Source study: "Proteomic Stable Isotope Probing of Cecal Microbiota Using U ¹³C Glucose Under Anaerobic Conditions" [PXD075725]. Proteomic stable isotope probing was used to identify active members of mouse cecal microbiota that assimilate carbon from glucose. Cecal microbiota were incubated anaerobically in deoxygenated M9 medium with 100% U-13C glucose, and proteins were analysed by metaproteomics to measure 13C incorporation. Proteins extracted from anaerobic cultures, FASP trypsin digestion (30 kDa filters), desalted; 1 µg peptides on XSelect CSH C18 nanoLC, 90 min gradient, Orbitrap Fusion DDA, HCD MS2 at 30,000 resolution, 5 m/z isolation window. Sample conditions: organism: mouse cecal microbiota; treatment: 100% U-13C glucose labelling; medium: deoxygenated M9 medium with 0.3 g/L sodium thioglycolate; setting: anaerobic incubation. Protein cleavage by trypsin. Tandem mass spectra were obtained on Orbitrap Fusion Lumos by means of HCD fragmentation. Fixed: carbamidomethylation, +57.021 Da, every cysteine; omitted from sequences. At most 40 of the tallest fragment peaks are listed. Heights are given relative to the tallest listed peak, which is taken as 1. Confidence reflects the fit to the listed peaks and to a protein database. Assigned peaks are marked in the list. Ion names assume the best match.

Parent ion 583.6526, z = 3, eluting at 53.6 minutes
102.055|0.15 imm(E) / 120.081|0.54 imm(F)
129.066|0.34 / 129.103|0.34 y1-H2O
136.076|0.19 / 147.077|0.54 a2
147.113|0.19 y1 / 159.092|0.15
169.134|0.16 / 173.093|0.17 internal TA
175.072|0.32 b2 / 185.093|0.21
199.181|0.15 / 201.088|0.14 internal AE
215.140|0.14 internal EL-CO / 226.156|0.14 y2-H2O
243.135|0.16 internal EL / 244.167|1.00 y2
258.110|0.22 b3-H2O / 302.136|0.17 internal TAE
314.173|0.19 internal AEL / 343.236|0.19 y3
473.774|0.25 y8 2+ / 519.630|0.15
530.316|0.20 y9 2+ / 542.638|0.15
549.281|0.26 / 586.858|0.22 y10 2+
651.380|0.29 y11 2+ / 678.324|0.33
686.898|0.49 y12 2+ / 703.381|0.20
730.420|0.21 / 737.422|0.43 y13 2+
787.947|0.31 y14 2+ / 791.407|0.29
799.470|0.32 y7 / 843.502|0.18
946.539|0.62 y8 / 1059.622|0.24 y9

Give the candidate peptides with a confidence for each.
SSTTAELIFNDVKVPK
Assignment confidence: very strong
Alternative assignments: none found

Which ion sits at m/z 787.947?
mz=787.947; ion=y14 2+; description=the last 14 residues (TTAELIFNDVKVPK), charge 2+

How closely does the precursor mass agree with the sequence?
Calc. m/z 583.6525, error +0.2 ppm.